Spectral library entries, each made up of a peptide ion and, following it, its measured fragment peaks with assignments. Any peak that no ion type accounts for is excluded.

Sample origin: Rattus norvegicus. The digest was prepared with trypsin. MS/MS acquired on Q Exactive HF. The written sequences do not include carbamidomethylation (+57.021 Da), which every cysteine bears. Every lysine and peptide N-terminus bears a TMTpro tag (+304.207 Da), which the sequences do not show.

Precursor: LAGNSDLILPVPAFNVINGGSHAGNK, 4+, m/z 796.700
(110.0712,10) "imm. H" | (120.0807,15) "imm. F" | (141.1022,5) "int PA-CO" | (169.0971,8) "int PA" | (169.1335,13) "int PV-CO"
(197.1283,6) "int PV" | (211.1440,4) "int LP" | (305.2144,7) "intact tag" | (316.1660,5) "int PAF" | (418.2983,12) "b(1)"
(430.2086,9) "int PAFN" | (451.3198,41) "y(1)" | (489.3360,11) "b(2)" | (529.2767,13) "int PAFNV" | (546.3568,6) "b(3)"
(622.3850,15) "y(3)" | (660.4000,11) "b(4)" | (693.4211,12) "y(4)" | (729.4225,5) "b(5)-H2O" | (747.4307,5) "b(5)"
(830.4806,7) "y(5)" | (862.4583,100) "b(6)" | (974.5372,7) "y(7)" | (975.5424,75) "b(7)" | (1031.5524,12) "y(8)"
(1088.6270,30) "b(8)" | (1145.5969,25) "y(9)" | (1201.7120,12) "b(9)" | (1258.6825,27) "y(10)" | (1357.7509,8) "y(11)"
(1471.7944,11) "y(12)" | (1618.8585,15) "y(13)" | (1689.8938,6) "y(14)" | (1768.9255,23) "y(15)-H2O" | (1786.9510,88) "y(15)"
(1886.0253,5) "y(16)" | (1965.0470,7) "y(17)-H2O" | (1983.0721,26) "y(17)" | (2096.1562,5) "y(18)"
Confidence in the match: secure

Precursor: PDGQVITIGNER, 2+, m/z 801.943
(175.1188,7) "y(1)" | (305.2143,4) "intact tag" | (401.1776,1) "y(3)-NH3" | (458.1989,1) "y(4)-NH3" | (475.2254,3) "y(4)"
(517.2940,8) "b(2)" | (588.3100,2) "y(5)" | (689.3575,4) "y(6)" | (702.3742,7) "b(4)" | (792.9362,2) "precursor-H2O++"
(901.5108,3) "y(8)" | (914.5277,4) "b(6)" | (997.5632,2) "b(7)-H2O" | (1015.5743,3) "b(7)" | (1029.5697,1) "y(9)"
(1069.5645,1) "y(10)-NH3" | (1086.5905,35) "y(10)" | (1110.6472,1) "b(8)-H2O" | (1201.6174,2) "y(11)" | (1602.8752,100) "precursor"
Confidence in the match: secure

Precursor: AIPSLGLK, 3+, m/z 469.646
(143.1178,14) "int LG-CO" | (157.0970,3) "int PS-CO" | (167.0814,9) "int PS-H2O" | (171.1127,3) "int LG" | (185.0919,5) "int PS"
(305.2143,6) "intact tag" | (348.2565,5) "a(1)" | (355.1975,2) "int PSLG" | (376.2513,45) "b(1)" | (451.3197,81) "y(1)"
(461.3404,8) "a(2)" | (489.3353,100) "b(2)" | (564.4037,20) "y(2)" | (586.3881,4) "b(3)" | (603.4147,1) "y(3)-H2O"
(621.4252,54) "y(3)" | (645.4254,7) "a(4)" | (655.4097,44) "b(4)-H2O" | (673.4202,55) "b(4)" | (734.5095,5) "y(4)"
(758.5089,2) "a(5)" | (768.4939,3) "b(5)-H2O" | (786.5039,5) "b(5)" | (821.5409,5) "y(5)" | (825.5143,2) "b(6)-H2O"
(843.5252,18) "b(6)"
Confidence in the match: secure